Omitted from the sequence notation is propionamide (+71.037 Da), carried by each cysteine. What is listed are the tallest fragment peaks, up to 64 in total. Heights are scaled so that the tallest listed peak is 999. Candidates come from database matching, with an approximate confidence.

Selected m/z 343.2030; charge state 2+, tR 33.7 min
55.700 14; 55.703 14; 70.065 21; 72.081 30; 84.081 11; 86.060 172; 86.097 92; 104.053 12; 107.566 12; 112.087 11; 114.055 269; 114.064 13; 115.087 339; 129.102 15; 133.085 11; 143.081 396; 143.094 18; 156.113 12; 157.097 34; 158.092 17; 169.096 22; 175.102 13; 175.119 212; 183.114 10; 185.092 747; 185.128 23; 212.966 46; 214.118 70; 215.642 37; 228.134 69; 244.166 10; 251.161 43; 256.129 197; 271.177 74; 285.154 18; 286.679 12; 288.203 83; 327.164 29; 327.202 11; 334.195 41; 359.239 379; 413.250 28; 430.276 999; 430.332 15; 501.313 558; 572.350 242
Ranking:
1) [Acetyl]-AAAAALR (medium)
2) [Acetyl]-AAAAAIR (very low)
Peak identities (first sequence): a1 at 86.060 | imm L/I at 86.097 | imm R-17 at 112.087 | b1 at 114.055 | AA-28 internal at 115.087 | AA internal at 143.081 | a2 at 157.097 | y1-17 at 158.092 | y1 at 175.119 | b2 at 185.092 | AL internal at 185.128 | AAA internal at 214.118 | y4^2 at 215.642 | a3 at 228.134 | y5^2 at 251.161 | b3 at 256.129 | y2-17 at 271.177 | AAAA internal at 285.154 | y6^2 at 286.679 | y2 at 288.203 | b4 at 327.164 | AAAL internal at 327.202 | prec-18^2 at 334.195 | y3 at 359.239 | y4-17 at 413.250 | y4 at 430.276 | y5 at 501.313 | y6 at 572.350

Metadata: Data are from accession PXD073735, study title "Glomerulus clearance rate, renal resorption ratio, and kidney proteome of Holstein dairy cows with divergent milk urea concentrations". Sample organism: Bos taurus. Conditions of this sample: strain: German Holstein; material: kidney cortex and medulla; medium: total mixed ration, 15% crude protein. The digesting enzyme was trypsin. Mass spectrometer: Q Exactive HF.